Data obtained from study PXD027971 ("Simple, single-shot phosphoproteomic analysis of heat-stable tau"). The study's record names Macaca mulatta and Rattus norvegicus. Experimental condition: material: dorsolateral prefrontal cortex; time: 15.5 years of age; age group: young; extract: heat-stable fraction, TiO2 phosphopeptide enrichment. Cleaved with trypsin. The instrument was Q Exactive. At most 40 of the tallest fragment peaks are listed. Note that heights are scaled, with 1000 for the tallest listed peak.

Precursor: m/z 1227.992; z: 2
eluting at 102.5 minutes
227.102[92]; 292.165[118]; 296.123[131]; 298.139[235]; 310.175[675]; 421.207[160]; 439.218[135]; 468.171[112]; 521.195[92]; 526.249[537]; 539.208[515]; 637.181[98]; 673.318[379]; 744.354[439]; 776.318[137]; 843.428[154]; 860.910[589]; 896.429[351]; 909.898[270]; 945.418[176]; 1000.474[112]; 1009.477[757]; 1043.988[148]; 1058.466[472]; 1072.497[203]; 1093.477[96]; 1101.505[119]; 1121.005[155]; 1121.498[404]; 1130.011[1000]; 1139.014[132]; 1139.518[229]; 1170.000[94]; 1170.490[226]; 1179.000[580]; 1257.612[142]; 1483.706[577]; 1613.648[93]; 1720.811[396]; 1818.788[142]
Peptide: DGS[Phospho]PEAPAS[Phospho]PEREEVAFSEYK
Est. probability: 99%
Modified residues: phosphorylation on S3 and phosphorylation on S9
Explained intensity: 72%
Identified fragments:
227.102[92] = PE internal; 292.165[118] = y2-H2O+; 296.123[131] = unknown; 298.139[235] = PEA internal; 310.175[675] = y2+; 421.207[160] = y3-H2O+; 439.218[135] = y3+; 468.171[112] = b5-H3PO4+; 521.195[92] = unknown; 526.249[537] = y4+; 539.208[515] = b6-H3PO4+; 637.181[98] = b6+; 673.318[379] = y5+; 744.354[439] = y6+; 776.318[137] = unknown; 843.428[154] = y7+; 860.910[589] = y15-H3PO4++; 896.429[351] = y16-H3PO4++; 909.898[270] = y15++; 945.418[176] = y16++; 1000.474[112] = unknown; 1009.477[757] = y18-H3PO4++; 1043.988[148] = unknown; 1058.466[472] = y18++; 1072.497[203] = unknown; 1093.477[96] = unknown; 1101.505[119] = y9+; 1121.005[155] = unknown; 1121.498[404] = unknown; 1130.011[1000] = unknown; 1139.014[132] = unknown; 1139.518[229] = unknown; 1170.000[94] = unknown; 1170.490[226] = unknown; 1179.000[580] = prec-H3PO4++; 1257.612[142] = y10+; 1483.706[577] = y12+; 1613.648[93] = b15-H3PO4+; 1720.811[396] = y15-H3PO4+; 1818.788[142] = y15+